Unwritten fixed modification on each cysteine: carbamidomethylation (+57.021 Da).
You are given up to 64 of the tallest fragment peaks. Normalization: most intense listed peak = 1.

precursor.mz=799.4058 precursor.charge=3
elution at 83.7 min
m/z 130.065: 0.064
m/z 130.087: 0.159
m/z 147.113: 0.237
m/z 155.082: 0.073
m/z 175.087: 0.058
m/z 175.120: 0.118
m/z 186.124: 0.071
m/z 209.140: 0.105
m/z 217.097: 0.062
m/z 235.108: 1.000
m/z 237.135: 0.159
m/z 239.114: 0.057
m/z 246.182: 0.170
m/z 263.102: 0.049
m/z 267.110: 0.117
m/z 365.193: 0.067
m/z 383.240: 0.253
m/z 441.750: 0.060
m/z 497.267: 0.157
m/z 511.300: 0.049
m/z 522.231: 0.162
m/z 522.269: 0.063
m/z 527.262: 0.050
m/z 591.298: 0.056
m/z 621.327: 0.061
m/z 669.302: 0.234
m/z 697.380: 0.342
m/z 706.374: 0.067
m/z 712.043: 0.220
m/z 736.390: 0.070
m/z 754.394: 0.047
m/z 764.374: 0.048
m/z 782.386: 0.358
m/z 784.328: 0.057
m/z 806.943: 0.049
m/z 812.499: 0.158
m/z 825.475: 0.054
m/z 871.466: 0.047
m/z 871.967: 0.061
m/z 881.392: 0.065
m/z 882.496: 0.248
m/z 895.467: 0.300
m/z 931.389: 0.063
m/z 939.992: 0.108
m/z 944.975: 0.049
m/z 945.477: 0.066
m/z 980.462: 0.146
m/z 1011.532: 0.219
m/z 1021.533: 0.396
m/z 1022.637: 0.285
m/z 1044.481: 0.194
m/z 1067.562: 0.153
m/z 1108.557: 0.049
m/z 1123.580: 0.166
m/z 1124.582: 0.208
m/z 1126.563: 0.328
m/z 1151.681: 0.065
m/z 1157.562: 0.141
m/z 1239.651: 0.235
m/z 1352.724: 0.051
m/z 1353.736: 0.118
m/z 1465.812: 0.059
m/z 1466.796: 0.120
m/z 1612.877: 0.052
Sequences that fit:
* DFPGTHEFLLLDEGKWQHVK	99%
Modified residues: none | Monoisotopic mass: 2395.1961 Da | Precursor mass error: -0.2 ppm | Protein: Sedoheptulose-1,7-bisphosphatase, chloroplastic (KK1_020103, A0A151U993) | Position in protein: 224-243 | Protein's organism: Cajanus cajan | Measured neutral mass: 2395.196 Da | Residues the ladder does not order: D1-F2, P3-T5
Labelled peaks:
m/z 130.065: 0.064 <?>
m/z 130.087: 0.159 <y1-NH3>
m/z 147.113: 0.237 <y1>
m/z 155.082: 0.073 <PG internal>
m/z 175.087: 0.058 <?>
m/z 175.120: 0.118 <?>
m/z 186.124: 0.071 <GK internal>
m/z 209.140: 0.105 <HV-CO internal>
m/z 217.097: 0.062 <?>
m/z 235.108: 1.000 <a2>
m/z 237.135: 0.159 <HV internal>
m/z 239.114: 0.057 <TH internal>
m/z 246.182: 0.170 <y2>
m/z 263.102: 0.049 <b2>
m/z 267.110: 0.117 <HE internal>
m/z 365.193: 0.067 <QHV internal>
m/z 383.240: 0.253 <y3>
m/z 441.750: 0.060 <y7^2+>
m/z 497.267: 0.157 <y8-H2O^2+>
m/z 511.300: 0.049 <y4>
m/z 522.231: 0.162 <PGTHE internal>
m/z 522.269: 0.063 <?>
m/z 527.262: 0.050 <HEFL internal>
m/z 591.298: 0.056 <?>
m/z 621.327: 0.061 <?>
m/z 669.302: 0.234 <PGTHEF internal>
m/z 697.380: 0.342 <y5>
m/z 706.374: 0.067 <?>
m/z 712.043: 0.220 <y18^3+>
m/z 736.390: 0.070 <?>
m/z 754.394: 0.047 <?>
m/z 764.374: 0.048 <?>
m/z 782.386: 0.358 <?>
m/z 784.328: 0.057 <b7>
m/z 806.943: 0.049 <y13^2+>
m/z 812.499: 0.158 <?>
m/z 825.475: 0.054 <y6>
m/z 871.466: 0.047 <y14^2+>
m/z 871.967: 0.061 <y14^2+ isotope>
m/z 881.392: 0.065 <?>
m/z 882.496: 0.248 <y7>
m/z 895.467: 0.300 <?>
m/z 931.389: 0.063 <b8>
m/z 939.992: 0.108 <y15^2+>
m/z 944.975: 0.049 <?>
m/z 945.477: 0.066 <?>
m/z 980.462: 0.146 <?>
m/z 1011.532: 0.219 <y8>
m/z 1021.533: 0.396 <?>
m/z 1022.637: 0.285 <?>
m/z 1044.481: 0.194 <b9>
m/z 1067.562: 0.153 <y18^2+>
m/z 1108.557: 0.049 <y9-H2O>
m/z 1123.580: 0.166 <?>
m/z 1124.582: 0.208 <?>
m/z 1126.563: 0.328 <y9>
m/z 1151.681: 0.065 <?>
m/z 1157.562: 0.141 <b10>
m/z 1239.651: 0.235 <y10>
m/z 1352.724: 0.051 <y11>
m/z 1353.736: 0.118 <?>
m/z 1465.812: 0.059 <y12>
m/z 1466.796: 0.120 <?>
m/z 1612.877: 0.052 <y13>

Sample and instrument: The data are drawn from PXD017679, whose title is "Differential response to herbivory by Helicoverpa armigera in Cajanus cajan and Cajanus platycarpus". Sample species: Cajanus cajan. The protein sample was treated with trypsin for digestion. Instrument of acquisition: Q Exactive HF.